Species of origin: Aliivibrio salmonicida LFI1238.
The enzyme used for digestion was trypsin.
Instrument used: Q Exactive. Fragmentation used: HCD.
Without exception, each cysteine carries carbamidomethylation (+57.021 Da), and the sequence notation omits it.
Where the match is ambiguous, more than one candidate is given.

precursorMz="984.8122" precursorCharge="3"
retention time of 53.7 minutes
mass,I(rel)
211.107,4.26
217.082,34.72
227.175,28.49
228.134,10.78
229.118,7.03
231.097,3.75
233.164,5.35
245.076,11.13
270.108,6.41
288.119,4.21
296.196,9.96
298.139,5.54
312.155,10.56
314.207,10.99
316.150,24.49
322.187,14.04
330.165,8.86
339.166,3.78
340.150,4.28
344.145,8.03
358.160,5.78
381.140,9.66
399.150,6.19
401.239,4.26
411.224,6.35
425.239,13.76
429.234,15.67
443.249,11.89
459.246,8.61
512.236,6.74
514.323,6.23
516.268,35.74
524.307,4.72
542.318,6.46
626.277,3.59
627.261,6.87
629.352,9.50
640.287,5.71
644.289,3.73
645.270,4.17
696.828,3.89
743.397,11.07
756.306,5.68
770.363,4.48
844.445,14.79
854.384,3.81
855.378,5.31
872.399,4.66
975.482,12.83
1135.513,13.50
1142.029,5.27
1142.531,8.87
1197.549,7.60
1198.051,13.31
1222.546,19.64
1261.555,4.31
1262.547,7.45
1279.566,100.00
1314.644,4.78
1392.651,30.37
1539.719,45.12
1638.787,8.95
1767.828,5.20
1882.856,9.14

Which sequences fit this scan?
LLSEVQGTEIDEVFIGSCMTNIGHFR
Match probability: 0.99

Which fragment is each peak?
211.107 (internal-EV-H2O), 217.082 (internal-SE), 227.175 (b2), 228.134 (internal-VQ), 229.118 (internal-EV), 231.097 (internal-TE), 245.076 (internal-DE), 270.108 (internal-GTE-H2O), 288.119 (internal-GTE), 296.196 (b3-H2O), 298.139 (internal-SEV-H2O), 312.155 (internal-LSE-H2O), 314.207 (b3), 316.150 (internal-SEV), 322.187 (y2), 330.165 (internal-LSE), 340.150 (internal-EID-H2O), 344.145 (internal-DEV), 358.160 (internal-EID), 425.239 (b4-H2O), 429.234 (internal-LSEV), 443.249 (b4), 459.246 (y3), 514.323 (a5), 516.268 (y4), 524.307 (b5-H2O), 542.318 (b5), 629.352 (y5), 640.287 (y11++), 696.828 (y12++), 743.397 (y6), 770.363 (y13++), 844.445 (y7), 975.482 (y8), 1135.513 (y9), 1142.029 (y20++), 1142.531 (y20++ isotope), 1197.549 (y21-NH3++), 1198.051 (y21-NH3++ isotope), 1222.546 (y10), 1261.555 (y11-H2O), 1262.547 (y11-NH3), 1279.566 (y11), 1314.644 (b12), 1392.651 (y12), 1539.719 (y13), 1638.787 (y14), 1767.828 (y15), 1882.856 (y16)

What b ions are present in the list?
b2, b3, b4, b5 and b12.

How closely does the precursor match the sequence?
m/z (calc) = 984.8125; error = -0.3 ppm.

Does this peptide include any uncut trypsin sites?
No site was missed.

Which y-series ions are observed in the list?
y2, y3, y4, y5, y6, y7, y8, y9, y10, y11, y12, y13, y14, y15, y16 and y20.